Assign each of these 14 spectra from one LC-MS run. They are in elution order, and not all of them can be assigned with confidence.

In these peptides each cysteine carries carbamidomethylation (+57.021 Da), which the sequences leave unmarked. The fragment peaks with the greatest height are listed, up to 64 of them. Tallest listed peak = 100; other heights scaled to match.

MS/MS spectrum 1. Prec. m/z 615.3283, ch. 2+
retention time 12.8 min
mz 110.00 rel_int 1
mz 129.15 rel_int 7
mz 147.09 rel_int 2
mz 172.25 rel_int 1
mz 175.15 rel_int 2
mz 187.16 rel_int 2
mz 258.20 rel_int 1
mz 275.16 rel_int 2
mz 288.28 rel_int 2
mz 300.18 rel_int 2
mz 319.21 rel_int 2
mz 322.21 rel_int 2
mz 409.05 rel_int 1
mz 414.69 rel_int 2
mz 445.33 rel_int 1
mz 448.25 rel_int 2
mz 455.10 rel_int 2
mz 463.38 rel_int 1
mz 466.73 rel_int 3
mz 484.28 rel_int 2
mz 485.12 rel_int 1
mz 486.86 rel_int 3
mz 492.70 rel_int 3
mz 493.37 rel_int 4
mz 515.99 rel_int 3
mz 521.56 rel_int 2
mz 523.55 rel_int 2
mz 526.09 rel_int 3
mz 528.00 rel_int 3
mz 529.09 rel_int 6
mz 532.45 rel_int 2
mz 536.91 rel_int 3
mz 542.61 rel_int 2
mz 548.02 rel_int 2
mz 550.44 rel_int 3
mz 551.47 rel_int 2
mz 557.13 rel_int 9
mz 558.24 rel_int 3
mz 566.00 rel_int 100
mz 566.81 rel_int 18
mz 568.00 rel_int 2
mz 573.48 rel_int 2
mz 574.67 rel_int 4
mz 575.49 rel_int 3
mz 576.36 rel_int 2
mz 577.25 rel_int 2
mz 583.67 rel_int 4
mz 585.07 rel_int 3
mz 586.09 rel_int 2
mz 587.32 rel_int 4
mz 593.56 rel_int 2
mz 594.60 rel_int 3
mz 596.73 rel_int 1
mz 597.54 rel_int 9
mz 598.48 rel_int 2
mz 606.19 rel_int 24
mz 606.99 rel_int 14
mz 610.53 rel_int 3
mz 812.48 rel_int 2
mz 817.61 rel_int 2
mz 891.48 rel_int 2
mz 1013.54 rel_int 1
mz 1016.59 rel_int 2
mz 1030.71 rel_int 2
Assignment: not identified
Observed mass: 1228.642 Da

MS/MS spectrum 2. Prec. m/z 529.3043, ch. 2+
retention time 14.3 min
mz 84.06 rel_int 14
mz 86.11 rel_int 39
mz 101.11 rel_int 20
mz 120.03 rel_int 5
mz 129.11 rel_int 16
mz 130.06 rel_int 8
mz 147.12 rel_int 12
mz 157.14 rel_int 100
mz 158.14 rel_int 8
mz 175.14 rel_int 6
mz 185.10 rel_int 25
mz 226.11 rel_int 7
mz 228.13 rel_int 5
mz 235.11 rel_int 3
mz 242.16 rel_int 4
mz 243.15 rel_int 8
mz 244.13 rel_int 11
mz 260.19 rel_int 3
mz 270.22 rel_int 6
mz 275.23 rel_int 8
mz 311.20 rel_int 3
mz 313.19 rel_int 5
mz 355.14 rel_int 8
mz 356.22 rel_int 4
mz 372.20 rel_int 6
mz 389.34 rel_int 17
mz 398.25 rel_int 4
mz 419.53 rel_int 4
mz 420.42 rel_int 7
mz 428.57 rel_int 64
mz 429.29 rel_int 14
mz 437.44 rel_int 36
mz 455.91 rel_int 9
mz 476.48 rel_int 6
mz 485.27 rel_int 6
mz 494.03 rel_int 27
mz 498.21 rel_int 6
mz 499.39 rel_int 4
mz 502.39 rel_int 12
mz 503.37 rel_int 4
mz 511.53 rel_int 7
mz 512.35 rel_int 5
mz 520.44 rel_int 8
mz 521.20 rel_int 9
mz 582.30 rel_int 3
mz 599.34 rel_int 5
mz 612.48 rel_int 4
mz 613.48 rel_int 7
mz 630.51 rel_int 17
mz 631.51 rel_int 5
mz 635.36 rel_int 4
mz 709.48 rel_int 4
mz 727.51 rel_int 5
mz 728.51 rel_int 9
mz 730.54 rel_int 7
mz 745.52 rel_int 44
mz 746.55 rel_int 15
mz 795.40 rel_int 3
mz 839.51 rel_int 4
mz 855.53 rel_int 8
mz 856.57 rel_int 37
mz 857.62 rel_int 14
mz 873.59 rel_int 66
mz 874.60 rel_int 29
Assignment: AIQDQLNKK (0.99)
Theoretical neutral mass: 1056.5928 Da; Backbone bonds with an ion: 8 of 8; Observed mass: 1056.594 Da; Order taken from the database: none
Labelled peaks:
86.11 imm(L/I)
129.11 y1-H2O
147.12 y1
157.14 a2
185.10 b2
275.23 y2
313.19 b3
389.34 y3
428.57 y7-H2O^2
437.44 y7^2
494.03 y8^2
502.39 y4
503.37 y4+i
520.44 p-H2O^2
521.20 p-NH3^2
612.48 y5-H2O
613.48 y5-NH3
630.51 y5
631.51 y5+i
727.51 y6-H2O
728.51 y6-NH3
745.52 y6
746.55 y6+i
855.53 y7-H2O
856.57 y7-NH3
857.62 y7-NH3+i
873.59 y7
874.60 y7+i

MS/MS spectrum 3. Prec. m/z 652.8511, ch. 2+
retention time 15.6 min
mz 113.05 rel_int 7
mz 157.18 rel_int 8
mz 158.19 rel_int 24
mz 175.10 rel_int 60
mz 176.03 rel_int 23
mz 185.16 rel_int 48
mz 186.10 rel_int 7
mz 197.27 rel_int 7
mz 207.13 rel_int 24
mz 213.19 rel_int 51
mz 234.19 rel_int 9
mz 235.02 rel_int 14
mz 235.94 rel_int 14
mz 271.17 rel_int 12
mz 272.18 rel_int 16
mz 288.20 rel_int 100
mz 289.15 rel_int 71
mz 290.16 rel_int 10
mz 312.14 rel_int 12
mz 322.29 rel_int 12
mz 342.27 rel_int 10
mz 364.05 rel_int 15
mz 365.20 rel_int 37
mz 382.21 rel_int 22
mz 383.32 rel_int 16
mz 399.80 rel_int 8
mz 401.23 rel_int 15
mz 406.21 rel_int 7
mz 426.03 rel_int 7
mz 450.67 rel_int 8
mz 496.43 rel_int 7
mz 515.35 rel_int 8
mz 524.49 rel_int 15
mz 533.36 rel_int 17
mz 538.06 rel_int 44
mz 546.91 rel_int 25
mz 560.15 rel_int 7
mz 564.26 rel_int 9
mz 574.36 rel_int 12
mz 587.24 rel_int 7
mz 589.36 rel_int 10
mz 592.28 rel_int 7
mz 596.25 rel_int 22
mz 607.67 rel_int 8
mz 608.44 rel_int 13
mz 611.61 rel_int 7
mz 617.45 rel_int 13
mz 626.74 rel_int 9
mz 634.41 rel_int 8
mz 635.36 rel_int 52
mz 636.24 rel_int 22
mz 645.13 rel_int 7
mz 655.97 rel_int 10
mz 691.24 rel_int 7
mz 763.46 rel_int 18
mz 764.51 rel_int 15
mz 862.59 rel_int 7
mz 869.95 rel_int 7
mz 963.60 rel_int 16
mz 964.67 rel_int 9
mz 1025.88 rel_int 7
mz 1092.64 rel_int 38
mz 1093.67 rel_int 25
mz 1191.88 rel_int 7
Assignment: LVETVTEEKEK (0.85) / something unlisted (0.15)
Theoretical neutral mass: 1303.6871 Da; Backbone bonds with an ion: 5 of 10; Observed mass: 1303.688 Da; Order taken from the database: L1-V2, T6-E7, E8-K11
Labelled peaks:
185.16 a2
213.19 b2
342.27 b3
382.21 y6^2
533.36 y4
538.06 y9-H2O^2
546.91 y9^2
763.46 y6
862.59 y7
963.60 y8
964.67 y8+i
1092.64 y9
1093.67 y9+i

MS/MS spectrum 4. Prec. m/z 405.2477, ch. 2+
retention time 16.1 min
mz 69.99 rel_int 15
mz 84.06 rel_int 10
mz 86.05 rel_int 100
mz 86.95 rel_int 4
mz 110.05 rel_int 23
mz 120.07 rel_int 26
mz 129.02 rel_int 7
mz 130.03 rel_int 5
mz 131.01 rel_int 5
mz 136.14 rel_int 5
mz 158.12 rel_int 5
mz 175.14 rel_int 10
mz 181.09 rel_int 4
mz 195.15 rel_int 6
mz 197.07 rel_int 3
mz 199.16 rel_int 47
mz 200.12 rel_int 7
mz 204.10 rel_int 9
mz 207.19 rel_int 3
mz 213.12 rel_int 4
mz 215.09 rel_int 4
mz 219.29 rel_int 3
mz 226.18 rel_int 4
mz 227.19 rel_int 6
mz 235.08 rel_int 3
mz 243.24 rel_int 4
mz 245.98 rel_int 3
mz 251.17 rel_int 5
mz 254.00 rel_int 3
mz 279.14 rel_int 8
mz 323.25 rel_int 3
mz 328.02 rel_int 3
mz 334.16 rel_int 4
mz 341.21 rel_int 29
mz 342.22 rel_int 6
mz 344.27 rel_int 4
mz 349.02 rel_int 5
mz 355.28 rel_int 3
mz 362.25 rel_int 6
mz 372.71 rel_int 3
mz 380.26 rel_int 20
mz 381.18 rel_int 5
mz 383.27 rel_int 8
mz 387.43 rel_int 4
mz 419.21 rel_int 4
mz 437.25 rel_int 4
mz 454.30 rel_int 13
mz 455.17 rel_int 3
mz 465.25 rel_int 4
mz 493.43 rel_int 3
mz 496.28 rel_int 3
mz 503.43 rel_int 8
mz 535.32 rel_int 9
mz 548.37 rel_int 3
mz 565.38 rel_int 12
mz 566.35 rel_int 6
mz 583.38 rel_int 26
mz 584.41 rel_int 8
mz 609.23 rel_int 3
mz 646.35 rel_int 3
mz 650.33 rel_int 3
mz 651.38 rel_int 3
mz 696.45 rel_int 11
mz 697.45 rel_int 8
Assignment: none found
Observed mass: 808.481 Da

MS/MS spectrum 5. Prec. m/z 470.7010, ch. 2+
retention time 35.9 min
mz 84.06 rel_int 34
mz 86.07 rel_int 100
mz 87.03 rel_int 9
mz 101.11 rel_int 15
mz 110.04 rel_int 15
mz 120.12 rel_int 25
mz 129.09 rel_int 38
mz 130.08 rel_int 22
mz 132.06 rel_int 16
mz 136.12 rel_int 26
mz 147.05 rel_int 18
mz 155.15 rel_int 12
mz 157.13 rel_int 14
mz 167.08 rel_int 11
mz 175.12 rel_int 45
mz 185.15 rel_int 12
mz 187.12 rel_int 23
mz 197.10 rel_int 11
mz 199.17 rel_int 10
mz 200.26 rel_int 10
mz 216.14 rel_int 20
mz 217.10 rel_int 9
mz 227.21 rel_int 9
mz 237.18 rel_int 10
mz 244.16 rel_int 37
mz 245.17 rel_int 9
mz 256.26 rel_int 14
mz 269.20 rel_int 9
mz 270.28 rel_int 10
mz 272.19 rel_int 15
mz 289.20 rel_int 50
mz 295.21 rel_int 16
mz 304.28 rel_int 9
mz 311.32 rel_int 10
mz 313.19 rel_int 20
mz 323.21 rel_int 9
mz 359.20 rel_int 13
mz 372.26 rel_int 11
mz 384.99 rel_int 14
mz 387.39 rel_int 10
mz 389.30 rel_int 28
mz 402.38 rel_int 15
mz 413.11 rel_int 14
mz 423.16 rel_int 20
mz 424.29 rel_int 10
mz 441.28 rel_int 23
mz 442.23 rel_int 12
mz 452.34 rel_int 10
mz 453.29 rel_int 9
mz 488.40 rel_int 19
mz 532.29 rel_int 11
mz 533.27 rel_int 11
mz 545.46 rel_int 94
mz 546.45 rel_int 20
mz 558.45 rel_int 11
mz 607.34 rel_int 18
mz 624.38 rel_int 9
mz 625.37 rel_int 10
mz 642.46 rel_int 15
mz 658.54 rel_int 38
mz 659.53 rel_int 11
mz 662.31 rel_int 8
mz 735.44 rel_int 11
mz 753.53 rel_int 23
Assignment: no reliable match
Observed mass: 939.387 Da

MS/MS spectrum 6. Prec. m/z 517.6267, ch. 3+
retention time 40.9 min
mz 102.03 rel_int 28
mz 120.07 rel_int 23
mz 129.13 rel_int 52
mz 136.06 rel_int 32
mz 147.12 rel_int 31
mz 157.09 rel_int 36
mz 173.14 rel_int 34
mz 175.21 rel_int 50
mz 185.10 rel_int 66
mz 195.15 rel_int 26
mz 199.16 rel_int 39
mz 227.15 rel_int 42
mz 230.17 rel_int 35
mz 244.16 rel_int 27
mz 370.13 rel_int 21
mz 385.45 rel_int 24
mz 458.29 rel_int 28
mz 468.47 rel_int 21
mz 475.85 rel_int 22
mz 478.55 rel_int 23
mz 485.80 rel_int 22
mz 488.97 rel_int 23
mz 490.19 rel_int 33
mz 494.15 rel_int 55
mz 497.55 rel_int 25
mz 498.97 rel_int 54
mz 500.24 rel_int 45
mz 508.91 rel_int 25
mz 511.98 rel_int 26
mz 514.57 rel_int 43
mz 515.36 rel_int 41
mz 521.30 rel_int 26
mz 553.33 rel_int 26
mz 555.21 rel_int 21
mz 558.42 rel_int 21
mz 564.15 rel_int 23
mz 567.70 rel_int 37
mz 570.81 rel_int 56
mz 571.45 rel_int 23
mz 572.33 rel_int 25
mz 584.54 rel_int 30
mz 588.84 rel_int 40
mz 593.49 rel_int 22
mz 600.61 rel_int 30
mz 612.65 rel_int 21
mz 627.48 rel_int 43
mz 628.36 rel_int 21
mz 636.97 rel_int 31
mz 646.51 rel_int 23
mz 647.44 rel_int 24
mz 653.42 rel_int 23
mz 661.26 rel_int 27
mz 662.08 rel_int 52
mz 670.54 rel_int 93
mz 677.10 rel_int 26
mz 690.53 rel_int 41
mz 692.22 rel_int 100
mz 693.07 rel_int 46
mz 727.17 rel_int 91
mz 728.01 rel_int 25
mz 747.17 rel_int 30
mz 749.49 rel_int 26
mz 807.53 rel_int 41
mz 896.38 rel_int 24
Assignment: APEILASREPAQLR (0.90)
Theoretical neutral mass: 1549.8576 Da; Backbone bonds with an ion: 8 of 13; Observed mass: 1549.858 Da; Order taken from the database: A6-E9, A11-L13
Labelled peaks:
157.09 y1-H2O
175.21 y1
244.16 y4^2
494.15 y13^3
511.98 p-H2O^3
514.57 y9^2
570.81 y10^2
584.54 y5
627.48 y11^2
692.22 y12^2

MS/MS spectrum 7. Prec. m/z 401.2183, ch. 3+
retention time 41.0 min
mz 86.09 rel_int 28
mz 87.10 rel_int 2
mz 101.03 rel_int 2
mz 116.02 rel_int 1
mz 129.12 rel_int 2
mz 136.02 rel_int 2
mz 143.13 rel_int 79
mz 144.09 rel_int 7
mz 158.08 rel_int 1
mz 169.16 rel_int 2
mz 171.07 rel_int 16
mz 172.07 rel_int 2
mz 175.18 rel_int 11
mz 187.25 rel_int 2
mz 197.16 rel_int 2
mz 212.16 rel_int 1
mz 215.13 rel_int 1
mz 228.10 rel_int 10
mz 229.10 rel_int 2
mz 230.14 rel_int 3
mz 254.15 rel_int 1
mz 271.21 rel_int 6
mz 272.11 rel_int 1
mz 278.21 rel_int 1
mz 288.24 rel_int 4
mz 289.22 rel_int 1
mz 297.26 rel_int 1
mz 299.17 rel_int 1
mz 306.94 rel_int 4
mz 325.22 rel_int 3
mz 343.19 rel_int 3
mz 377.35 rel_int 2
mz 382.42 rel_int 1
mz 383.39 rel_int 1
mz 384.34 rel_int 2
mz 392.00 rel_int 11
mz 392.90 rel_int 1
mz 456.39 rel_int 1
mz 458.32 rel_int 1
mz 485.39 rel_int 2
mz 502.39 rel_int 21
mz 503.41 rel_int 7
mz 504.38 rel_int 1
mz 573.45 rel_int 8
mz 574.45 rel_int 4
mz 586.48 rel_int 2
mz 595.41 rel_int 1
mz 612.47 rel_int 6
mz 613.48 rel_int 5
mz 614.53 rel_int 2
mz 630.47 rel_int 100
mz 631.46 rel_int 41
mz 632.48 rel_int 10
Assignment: no peptide assigned
Observed mass: 1200.633 Da

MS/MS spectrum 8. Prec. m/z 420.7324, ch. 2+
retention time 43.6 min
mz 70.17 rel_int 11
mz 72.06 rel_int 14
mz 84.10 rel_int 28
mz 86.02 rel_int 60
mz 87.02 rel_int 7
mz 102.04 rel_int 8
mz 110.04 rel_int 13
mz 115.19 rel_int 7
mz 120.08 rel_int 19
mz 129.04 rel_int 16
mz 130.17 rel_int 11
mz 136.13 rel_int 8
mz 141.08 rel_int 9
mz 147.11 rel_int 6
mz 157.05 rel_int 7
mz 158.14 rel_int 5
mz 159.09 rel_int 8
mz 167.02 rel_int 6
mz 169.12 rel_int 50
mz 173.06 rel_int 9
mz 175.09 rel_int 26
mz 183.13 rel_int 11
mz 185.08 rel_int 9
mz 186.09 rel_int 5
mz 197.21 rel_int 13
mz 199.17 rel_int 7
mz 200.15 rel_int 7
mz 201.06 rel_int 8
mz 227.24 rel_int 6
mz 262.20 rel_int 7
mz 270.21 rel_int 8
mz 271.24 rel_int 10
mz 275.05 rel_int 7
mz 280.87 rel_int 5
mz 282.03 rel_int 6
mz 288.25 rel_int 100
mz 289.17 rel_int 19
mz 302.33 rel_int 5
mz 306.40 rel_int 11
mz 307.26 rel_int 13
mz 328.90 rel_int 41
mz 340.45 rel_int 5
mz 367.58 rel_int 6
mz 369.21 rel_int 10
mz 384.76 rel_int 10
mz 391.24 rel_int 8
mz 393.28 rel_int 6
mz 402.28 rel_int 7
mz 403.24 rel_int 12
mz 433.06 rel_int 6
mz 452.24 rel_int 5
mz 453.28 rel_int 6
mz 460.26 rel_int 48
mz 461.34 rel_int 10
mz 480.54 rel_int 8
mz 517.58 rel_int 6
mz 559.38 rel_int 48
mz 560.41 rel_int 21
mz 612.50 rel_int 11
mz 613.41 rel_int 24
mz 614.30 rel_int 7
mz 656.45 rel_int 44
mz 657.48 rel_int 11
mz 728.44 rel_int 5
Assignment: [+42.0106]-AAPVGDLR (0.95)
Theoretical neutral mass: 839.4501 Da; Backbone bonds with an ion: 6 of 7; Observed mass: 839.450 Da; Order taken from the database: A1-A2
Labelled peaks:
70.17 imm(P)
72.06 imm(V)
167.02 b2-H2O
175.09 y1
185.08 b2
270.21 y2-H2O
271.24 y2-NH3 or y5-H2O^2
282.03 b3
288.25 y2
328.90 y6^2
403.24 y3
460.26 y4
461.34 y4+i
559.38 y5
560.41 y5+i
656.45 y6
657.48 y6+i

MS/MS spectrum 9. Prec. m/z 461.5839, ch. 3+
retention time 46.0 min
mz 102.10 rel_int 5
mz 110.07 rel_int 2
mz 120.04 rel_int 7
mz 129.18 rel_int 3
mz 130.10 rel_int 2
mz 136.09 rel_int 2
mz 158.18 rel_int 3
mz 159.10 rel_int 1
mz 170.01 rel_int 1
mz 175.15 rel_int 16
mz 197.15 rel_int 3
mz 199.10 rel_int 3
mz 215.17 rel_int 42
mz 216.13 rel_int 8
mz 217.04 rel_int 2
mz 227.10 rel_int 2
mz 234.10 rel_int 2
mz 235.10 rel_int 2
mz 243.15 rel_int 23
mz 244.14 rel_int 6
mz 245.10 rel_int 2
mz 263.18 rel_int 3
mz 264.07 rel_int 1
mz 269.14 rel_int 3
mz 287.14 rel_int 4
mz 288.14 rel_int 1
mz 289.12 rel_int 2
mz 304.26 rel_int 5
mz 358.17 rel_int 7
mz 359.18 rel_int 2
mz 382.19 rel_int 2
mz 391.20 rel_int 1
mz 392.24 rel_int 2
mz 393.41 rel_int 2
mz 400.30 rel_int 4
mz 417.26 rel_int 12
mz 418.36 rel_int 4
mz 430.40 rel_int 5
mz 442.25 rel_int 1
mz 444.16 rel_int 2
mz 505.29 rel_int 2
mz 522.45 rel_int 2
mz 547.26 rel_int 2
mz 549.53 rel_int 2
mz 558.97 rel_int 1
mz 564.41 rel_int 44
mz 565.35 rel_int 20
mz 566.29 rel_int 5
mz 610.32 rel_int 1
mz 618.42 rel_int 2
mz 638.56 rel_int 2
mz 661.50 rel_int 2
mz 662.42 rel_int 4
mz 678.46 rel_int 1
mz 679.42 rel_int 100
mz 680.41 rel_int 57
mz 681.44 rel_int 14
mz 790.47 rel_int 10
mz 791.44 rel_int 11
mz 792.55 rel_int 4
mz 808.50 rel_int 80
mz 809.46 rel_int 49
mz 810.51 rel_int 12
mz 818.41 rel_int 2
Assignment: no reliable match
Observed mass: 1381.730 Da

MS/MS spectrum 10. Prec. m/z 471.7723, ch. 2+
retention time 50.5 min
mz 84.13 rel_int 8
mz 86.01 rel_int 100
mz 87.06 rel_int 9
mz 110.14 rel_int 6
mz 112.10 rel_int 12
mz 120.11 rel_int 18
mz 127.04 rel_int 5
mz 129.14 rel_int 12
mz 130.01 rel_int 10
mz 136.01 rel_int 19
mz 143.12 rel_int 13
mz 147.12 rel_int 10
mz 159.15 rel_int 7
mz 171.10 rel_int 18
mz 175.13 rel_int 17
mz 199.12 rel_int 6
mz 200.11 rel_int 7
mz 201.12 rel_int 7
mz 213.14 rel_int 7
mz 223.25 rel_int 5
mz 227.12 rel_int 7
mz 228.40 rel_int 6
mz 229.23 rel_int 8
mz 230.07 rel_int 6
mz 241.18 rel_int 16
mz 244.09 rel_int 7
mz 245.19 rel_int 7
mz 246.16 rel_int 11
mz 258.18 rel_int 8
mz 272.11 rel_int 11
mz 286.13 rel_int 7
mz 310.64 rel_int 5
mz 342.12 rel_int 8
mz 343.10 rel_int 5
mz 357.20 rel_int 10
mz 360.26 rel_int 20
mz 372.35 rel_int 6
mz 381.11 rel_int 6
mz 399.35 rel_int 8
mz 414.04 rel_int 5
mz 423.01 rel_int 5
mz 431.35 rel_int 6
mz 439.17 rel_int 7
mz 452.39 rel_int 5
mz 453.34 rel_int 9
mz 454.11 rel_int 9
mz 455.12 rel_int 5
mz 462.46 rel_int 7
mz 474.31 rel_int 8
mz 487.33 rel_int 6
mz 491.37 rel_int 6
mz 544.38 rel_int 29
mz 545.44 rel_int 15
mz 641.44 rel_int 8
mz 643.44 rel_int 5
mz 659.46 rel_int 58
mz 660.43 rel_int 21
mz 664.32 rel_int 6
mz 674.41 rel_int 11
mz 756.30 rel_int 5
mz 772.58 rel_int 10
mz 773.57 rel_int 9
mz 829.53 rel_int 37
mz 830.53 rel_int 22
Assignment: LGLDALANR (0.95)
Theoretical neutral mass: 941.5294 Da; Backbone bonds with an ion: 6 of 8; Observed mass: 941.530 Da; Order taken from the database: A5-L6, A7-N8
Labelled peaks:
143.12 a2
171.10 b2
175.13 y1
360.26 y3
399.35 b4
452.39 b5-H2O
544.38 y5
641.44 y6-H2O
659.46 y6
660.43 y6+i
772.58 y7
829.53 y8
830.53 y8+i

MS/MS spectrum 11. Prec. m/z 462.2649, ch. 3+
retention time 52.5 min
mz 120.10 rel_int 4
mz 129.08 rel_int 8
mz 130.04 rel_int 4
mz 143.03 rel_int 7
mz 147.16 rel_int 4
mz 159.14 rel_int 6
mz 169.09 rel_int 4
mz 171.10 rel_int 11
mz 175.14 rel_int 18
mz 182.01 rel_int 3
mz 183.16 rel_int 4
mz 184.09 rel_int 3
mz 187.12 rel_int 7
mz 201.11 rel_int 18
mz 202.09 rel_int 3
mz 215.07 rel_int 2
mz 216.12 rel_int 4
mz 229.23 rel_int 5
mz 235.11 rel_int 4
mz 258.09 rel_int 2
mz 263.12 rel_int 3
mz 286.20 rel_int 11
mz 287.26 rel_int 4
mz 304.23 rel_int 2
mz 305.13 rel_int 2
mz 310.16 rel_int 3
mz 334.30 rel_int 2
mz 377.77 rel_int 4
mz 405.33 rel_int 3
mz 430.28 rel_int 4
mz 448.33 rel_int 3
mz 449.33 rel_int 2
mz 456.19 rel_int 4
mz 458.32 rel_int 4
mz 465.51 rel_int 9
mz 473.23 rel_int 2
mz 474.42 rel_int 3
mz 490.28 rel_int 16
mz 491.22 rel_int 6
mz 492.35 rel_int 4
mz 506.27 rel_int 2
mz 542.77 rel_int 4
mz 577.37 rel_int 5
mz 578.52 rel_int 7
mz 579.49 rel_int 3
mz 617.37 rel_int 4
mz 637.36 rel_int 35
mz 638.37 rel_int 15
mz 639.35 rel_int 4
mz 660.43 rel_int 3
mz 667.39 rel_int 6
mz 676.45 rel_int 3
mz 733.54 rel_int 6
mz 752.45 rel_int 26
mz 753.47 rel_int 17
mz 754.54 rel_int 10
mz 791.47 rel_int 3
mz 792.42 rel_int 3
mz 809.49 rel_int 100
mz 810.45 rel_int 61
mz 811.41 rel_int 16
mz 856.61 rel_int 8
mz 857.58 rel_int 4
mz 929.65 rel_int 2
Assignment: no confident match
Observed mass: 1383.773 Da

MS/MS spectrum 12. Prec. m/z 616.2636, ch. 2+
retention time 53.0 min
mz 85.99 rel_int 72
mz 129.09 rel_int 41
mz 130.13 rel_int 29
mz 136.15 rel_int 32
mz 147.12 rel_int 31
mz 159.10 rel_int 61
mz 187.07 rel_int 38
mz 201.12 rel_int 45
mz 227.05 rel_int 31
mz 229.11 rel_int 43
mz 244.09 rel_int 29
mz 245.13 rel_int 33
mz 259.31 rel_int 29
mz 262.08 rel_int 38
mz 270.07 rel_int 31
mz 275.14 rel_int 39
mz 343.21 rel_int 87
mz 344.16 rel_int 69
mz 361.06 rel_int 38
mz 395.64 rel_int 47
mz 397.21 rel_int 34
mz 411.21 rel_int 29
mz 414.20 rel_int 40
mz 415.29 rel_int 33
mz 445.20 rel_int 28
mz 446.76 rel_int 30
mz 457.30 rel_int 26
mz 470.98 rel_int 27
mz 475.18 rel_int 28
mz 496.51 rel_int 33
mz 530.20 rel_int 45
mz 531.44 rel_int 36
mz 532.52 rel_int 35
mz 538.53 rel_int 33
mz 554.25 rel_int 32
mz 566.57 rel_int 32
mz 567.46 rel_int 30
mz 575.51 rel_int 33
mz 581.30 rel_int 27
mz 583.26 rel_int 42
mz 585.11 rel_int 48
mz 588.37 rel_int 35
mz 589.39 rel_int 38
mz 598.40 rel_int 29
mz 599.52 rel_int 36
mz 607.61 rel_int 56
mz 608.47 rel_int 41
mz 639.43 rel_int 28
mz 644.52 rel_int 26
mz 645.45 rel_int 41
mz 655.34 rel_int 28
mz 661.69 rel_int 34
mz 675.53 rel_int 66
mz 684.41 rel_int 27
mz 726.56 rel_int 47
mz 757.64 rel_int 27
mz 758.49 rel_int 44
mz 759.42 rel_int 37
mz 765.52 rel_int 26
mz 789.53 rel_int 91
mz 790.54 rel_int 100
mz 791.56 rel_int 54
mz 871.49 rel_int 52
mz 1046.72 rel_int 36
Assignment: no peptide assigned
Observed mass: 1230.513 Da

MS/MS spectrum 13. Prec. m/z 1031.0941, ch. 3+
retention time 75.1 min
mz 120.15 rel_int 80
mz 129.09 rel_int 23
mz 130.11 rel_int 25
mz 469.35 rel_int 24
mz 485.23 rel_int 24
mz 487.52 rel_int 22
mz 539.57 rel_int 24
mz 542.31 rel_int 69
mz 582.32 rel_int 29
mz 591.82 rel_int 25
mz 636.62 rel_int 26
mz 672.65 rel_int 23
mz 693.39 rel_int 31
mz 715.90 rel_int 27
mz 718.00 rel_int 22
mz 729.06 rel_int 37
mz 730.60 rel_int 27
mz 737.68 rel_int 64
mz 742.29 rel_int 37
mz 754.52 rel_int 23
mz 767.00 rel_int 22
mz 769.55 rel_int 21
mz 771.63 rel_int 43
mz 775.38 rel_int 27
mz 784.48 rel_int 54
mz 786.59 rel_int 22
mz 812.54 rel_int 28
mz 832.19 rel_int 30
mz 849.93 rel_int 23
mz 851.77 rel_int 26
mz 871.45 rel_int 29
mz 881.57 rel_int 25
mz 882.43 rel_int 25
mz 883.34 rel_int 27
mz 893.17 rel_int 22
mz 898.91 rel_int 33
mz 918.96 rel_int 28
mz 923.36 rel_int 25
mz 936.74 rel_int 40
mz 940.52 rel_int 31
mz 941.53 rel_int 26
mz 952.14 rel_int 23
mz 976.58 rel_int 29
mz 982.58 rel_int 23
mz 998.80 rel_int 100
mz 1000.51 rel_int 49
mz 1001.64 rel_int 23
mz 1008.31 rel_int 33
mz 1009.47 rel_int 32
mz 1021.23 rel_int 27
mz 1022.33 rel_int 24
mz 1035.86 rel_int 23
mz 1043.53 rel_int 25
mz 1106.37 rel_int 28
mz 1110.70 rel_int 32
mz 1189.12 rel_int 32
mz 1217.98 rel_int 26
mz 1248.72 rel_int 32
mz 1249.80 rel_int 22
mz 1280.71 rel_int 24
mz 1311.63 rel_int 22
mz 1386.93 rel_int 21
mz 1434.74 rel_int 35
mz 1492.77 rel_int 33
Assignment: unidentified
Observed mass: 3090.260 Da

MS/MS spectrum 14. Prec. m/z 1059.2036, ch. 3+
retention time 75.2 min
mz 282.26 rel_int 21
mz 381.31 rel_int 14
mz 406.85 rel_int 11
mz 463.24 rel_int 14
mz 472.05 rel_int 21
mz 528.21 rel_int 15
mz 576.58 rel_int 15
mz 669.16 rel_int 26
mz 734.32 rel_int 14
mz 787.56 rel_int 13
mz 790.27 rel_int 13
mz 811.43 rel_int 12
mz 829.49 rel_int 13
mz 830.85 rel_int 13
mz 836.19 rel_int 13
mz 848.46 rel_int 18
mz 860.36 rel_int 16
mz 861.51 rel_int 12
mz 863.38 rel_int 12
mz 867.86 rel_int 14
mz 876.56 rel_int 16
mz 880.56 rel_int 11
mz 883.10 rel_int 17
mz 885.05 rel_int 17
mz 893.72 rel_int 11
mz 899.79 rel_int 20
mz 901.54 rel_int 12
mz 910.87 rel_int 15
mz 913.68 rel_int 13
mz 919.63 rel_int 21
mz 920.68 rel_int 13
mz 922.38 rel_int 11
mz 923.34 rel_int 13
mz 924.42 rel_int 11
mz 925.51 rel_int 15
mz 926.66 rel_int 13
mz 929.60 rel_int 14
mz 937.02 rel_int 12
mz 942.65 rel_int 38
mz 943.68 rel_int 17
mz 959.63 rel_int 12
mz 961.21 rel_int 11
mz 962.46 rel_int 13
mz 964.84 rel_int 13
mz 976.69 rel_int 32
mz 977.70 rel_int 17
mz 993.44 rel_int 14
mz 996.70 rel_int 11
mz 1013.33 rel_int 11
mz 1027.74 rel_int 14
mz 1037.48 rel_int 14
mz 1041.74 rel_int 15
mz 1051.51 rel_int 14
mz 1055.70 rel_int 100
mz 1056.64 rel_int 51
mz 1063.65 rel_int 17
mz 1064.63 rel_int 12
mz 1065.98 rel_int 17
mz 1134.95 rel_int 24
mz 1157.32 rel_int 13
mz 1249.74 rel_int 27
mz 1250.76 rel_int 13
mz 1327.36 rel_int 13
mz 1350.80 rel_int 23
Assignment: none found
Observed mass: 3174.589 Da

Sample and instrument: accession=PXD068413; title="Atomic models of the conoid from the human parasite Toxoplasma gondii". Sampled organism(s): Toxoplasma gondii. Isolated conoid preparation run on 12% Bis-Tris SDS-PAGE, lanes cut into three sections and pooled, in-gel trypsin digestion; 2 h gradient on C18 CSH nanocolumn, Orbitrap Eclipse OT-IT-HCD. Protein digestion was performed with trypsin. The instrument was Orbitrap Eclipse. Fragments were measured at unit resolution, so match them within 0.5 m/z.